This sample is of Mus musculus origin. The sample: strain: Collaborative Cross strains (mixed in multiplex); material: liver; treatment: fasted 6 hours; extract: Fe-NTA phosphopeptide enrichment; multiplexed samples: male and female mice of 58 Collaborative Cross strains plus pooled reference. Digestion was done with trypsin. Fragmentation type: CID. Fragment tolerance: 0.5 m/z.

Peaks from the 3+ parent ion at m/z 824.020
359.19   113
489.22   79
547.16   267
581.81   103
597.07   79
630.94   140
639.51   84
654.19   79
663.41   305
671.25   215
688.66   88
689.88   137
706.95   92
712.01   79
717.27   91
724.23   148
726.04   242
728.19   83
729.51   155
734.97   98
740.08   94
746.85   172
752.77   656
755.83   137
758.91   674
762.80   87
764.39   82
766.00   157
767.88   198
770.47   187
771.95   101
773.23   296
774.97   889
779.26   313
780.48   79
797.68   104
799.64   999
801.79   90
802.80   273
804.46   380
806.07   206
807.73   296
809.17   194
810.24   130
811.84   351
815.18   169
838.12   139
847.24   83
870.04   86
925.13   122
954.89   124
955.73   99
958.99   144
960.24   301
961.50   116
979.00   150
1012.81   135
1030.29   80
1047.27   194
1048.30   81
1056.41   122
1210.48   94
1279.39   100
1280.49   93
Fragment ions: y3 359.19, y10++ 547.16, y11-H3PO4++ 581.81, y11++ 630.94, y6-NH3 654.19, y12-H3PO4++ or b3 663.41, y6 671.25, b10-H3PO4++ 688.66, y13-H3PO4++ 706.95, y12++ 712.01, b11-H3PO4++ 724.23, y13++ 755.83, b11-H2O++ 764.39, b12-H3PO4++ 767.88, b11++ 773.23, b12-H2O++ 807.73, y14++ 811.84, y7 838.12, b5 847.24, y8 925.13, b6 960.24, b15++ 1012.81, b7 or b16-H2O++ 1047.27, b16++ 1056.41, b8 1210.48, b9-H3PO4 1279.39, b9-H3PO4 isotope 1280.49
Proposed peptides:
  (tmt)-C(cam)IC(cam)PSLSYS(ph)PASS(ph)PQSSPR, strong, 95%
Formula: C94[13C]4H159N26[15N]O39P2S2
Monoisotopic mass: 2469.0310 Da
Bonds covered: 10 of 18
Taxon: Mus musculus
Order taken from the database: C1-S5, P10-A11, P14-Q15, S17-R19